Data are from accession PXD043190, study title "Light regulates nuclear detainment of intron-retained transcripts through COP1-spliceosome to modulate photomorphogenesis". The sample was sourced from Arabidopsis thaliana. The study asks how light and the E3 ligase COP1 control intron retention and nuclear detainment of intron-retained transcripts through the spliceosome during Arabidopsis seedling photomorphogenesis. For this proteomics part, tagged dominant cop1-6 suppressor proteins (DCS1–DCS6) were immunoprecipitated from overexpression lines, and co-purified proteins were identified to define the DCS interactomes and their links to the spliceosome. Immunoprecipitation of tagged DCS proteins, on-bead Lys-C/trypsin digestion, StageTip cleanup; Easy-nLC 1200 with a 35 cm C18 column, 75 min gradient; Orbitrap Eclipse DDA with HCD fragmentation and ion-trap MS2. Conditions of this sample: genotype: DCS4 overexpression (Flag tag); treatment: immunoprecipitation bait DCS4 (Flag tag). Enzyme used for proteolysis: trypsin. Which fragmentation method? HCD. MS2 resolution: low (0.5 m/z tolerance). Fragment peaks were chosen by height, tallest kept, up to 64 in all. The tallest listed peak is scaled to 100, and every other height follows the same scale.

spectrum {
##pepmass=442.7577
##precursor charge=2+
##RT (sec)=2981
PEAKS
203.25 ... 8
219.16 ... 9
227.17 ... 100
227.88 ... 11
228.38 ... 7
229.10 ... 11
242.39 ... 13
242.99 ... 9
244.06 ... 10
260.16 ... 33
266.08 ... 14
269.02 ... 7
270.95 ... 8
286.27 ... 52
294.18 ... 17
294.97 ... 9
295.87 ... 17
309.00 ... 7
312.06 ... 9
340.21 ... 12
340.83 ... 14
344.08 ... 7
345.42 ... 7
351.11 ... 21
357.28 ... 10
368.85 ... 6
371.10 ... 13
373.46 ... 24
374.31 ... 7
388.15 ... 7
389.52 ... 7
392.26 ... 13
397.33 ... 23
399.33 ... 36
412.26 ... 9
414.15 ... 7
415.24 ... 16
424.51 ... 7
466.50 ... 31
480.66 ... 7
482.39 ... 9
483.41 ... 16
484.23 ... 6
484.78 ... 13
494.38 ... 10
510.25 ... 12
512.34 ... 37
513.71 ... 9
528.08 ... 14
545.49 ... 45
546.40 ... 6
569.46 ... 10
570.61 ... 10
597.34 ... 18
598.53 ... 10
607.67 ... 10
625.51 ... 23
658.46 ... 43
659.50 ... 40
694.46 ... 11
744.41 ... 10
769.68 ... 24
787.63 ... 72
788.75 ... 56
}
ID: PEIGDLLK - 99%
Modified residues: none; Formula: C40H69N9O13; Precursor mass error: -0.7 ppm; Explained intensity: 39%; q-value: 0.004; Measured neutral mass: 883.501 Da
Assigned peaks: 227.17 -> b2+ | 242.39 -> y2-H2O+ | 260.16 -> y2+ | 340.21 -> b3+ | 373.46 -> y3+ | 374.31 -> y3+ iso1 | 397.33 -> b4+ | 494.38 -> b5-H2O+ | 512.34 -> b5+ | 545.49 -> y5+ | 546.40 -> y5+ iso1 | 625.51 -> b6+ | 658.46 -> y6+ | 787.63 -> y7+